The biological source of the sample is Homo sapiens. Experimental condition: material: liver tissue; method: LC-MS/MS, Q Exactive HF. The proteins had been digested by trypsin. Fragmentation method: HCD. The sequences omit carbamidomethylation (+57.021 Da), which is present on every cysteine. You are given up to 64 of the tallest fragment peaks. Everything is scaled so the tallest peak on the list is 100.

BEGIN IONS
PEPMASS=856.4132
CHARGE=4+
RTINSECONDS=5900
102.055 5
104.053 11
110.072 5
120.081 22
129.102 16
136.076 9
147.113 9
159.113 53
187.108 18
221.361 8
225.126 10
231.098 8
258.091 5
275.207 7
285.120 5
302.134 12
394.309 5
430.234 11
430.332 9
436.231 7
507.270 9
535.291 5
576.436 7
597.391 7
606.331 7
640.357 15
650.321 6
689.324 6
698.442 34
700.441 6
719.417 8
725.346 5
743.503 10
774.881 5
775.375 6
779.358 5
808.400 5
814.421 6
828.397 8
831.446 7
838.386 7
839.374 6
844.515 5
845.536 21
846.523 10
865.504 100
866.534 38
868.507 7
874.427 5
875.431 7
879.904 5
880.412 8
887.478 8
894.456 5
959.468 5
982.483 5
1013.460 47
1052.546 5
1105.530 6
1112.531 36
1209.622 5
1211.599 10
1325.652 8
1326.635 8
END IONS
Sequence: SVDYPCLLRPSYVLSGSAMN[Deamidated]VVFSEDEMKK
Estimated confidence: moderate
Close rivals: SVDYPCLLRPSYVLSGSAMNVVFSEDEMKK via the M+1 peak [very weak]
The 1 Da shift has two readings: isotope or deamidation.
From protein: Carbamoyl-phosphate synthase [ammonia], mitochondrial (CPS1, P31327) | Species: Homo sapiens | Precursor neutral mass: 3421.624 Da
Identified fragments for the first candidate:
| m/z | ion |
|---|---|
| 147.113 | y1 |
| 275.207 | y2 |
| 535.291 | y4 |
| 650.321 | y5 |
| 779.358 | y6 |
| 1013.460 | y8 |
| 1112.531 | y9 |
| 1211.599 | y10 |
| 1326.635 | y11 |
| 187.108 | b2 |
| 302.134 | b3 |
| 129.102 | y1-H2O |
| 159.113 | a2 |
| 640.357 | internal-PCLLR |
| 102.055 | imm E |
| 104.053 | imm M |
| 120.081 | imm F |
| 136.076 | imm Y |